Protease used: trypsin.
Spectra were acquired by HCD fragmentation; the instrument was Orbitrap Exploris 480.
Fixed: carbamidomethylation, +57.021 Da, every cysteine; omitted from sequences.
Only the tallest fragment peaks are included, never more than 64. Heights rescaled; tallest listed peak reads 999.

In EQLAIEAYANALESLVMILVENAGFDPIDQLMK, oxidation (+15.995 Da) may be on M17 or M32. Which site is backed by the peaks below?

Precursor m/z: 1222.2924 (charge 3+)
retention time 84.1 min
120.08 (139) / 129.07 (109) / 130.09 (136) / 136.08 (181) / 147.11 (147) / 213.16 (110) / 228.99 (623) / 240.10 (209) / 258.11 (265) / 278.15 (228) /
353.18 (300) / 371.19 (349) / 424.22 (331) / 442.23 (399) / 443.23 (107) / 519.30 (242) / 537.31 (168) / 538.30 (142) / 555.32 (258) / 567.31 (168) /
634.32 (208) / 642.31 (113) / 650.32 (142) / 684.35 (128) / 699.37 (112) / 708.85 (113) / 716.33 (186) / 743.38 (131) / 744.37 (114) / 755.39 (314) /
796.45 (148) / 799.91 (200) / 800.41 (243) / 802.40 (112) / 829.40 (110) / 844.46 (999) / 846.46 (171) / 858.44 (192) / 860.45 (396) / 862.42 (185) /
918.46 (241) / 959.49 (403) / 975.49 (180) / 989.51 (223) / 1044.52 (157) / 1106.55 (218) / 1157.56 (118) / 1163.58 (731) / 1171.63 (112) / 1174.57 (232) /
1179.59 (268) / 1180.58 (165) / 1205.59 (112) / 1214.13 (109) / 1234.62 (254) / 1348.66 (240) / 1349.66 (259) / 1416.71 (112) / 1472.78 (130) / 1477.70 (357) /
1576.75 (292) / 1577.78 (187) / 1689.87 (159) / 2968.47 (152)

M17 carries the modification: EQLAIEAYANALESLVM(ox)ILVENAGFDPIDQLMK. M17, not M32, is consistent with y7 at 844.46, y8 at 959.49 and y10 at 1163.58.

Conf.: 0.99
Assignments: imm. F 120.08 | AG internal 129.07 | y1-NH3 130.09 | imm. Y 136.08 | y1 147.11 | LV internal 213.16 | b2-H2O 240.10 | b2 258.11 | y2 278.15 | b3-H2O 353.18 | b3 371.19 | b4-H2O 424.22 | b4 442.23 | y4 519.30 | b5-H2O 537.31 | b5 555.32 | PIDQL internal 567.31 | y5 634.32 | b6 684.35 | b7 755.39 | y7 844.46 | b8 918.46 | y8 959.49 | y17++ 975.49 | b9 989.51 | y9 1106.55 | b11-NH3 1157.56 | y10 1163.58 | b11 1174.57 | y11 1234.62 | y12 1348.66 | y12 iso1 1349.66 | b13 1416.71 | y13 1477.70 | y14 1576.75 | y15 1689.87